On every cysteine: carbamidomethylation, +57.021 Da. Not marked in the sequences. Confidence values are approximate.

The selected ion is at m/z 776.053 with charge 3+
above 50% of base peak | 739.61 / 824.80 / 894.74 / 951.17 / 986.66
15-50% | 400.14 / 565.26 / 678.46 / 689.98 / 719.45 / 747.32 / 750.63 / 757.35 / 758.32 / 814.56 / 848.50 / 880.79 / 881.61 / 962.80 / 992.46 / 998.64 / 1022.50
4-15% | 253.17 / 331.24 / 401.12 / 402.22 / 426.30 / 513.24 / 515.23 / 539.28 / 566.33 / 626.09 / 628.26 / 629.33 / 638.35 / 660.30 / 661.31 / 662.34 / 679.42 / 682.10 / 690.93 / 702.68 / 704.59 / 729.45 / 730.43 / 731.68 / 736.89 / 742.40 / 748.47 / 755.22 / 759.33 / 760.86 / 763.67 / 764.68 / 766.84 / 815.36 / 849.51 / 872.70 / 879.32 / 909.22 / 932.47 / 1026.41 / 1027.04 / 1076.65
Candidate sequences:
- QGQYSPM[Oxidation]AIEEQ[Deamidated]VAVIYAGVR (prob. 30%)
- QGQ[Deamidated]YSPM[Oxidation]AIEEQVAVIYAGVR (prob. 5%)
Peak labels, assuming the first:
331.24  y3
402.22  y4
539.28  y10^2
565.26  y5
566.33  y5 isotope
678.46  y6
679.42  y6 isotope
739.61  b13^2
824.80  b15^2
848.50  y8
849.51  y8 isotope
879.32  b8
881.61  b16^2
962.80  b17^2
992.46  b9
1027.04  b19^2
1076.65  y10

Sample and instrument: Sample organism: Mus musculus. enzyme=trypsin. The instrument in this experiment was LTQ Orbitrap Elite; ions were fragmented by CID. Fragment tolerance: 0.5 m/z.